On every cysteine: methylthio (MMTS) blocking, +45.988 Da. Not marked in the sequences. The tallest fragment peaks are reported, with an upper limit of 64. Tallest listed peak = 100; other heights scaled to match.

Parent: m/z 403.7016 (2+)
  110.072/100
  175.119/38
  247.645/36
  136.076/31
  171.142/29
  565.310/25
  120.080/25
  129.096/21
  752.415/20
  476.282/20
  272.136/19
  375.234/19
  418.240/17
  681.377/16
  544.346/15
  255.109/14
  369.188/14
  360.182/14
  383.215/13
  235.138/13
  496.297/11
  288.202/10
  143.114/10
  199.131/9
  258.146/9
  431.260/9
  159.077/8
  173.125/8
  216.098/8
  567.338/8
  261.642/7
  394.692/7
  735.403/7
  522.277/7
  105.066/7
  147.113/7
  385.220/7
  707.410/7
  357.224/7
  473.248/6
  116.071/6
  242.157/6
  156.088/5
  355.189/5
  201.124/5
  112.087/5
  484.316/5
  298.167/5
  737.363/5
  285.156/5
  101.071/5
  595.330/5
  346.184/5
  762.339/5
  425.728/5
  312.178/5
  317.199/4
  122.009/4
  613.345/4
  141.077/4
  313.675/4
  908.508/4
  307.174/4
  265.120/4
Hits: {"NTDTSLR": "90%"}
Molecular formula: C31H55N11O14; Calculated monoisotopic mass: 805.3930 Da; Share of listed intensity explained: 14%; Bonds covered: 5 of 6; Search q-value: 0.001; Precursor neutral mass: 805.389 Da
What each peak is: 112.09: imm(R-NH3), 175.12: y1, 216.10: b2, 288.20: y2, 357.22: y3-H2O, 375.23: y3, 476.28: y4
Probably mixed in: VVTGVANALAHR/3 at m/z 403.23, with 312.18: y2, 383.22: y3, 496.30: y4, 567.34: y5, 681.38: y6, 752.42: y7, 908.51: y9

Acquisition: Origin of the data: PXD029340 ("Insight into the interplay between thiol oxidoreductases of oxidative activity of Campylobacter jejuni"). The sample derives from Campylobacter jejuni subsp. jejuni 81116. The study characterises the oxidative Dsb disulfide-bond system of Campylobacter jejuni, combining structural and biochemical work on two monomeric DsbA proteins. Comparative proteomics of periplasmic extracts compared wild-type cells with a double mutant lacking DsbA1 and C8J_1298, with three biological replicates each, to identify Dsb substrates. Periplasmic extracts (TSE osmotic shock), TCA precipitation, TCEP reduction, MMTS blocking, trypsin digestion, Oasis SPE; nanoAcquity UPLC BEH C18 (160 min ACN gradient) coupled to Q Exactive; pooled samples also measured in three m/z ranges. Proteins were cut into peptides with trypsin. Mass spectrometer used: Q Exactive.